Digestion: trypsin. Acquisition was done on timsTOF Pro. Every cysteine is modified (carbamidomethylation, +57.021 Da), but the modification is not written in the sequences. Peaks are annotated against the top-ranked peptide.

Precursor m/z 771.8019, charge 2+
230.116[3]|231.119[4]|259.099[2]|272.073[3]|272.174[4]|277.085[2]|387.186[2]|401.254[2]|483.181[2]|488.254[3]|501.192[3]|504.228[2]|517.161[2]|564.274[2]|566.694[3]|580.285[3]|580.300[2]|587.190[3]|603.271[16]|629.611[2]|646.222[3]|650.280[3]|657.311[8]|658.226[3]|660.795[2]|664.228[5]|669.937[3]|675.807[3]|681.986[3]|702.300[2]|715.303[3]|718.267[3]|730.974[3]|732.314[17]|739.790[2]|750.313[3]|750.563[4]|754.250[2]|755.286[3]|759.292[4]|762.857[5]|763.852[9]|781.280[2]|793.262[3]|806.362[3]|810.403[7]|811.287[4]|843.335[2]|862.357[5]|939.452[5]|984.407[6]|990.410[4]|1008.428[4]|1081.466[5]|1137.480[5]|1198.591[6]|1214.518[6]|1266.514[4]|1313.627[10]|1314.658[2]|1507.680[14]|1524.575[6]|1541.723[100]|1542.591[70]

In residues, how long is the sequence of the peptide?
It contains 12 residues.

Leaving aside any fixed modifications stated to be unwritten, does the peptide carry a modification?
Yes. To report: oxidation on M2.

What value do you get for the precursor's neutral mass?
1541.589 Da, found by subtracting 1.00728 from the m/z and multiplying the difference by 2.

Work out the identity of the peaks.
272.174 = y2+, 277.085 = b2+, 488.254 = y4+, 517.161 = b4-H2O+, 603.271 = y5+, 664.228 = b5-H2O+, 715.303 = y6-NH3+, 732.314 = y6+, 793.262 = b6-H2O+, 811.287 = b6+, 843.335 = y7-H2O+, 990.410 = y8-H2O+, 1008.428 = y8+, 1137.480 = y9+, 1266.514 = y10+, 1542.591 = p+

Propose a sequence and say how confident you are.
EM[Oxidation]EEFEEDSEPR (0.99)

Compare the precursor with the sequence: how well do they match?
The calculated m/z is 771.7987, so the error is +4.2 ppm.

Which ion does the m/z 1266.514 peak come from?
Assignment for m/z 1266.514: y10+, i.e. the last 10 residues (EEFEEDSEPR), charge 1+.

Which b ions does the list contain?
b2 and b6.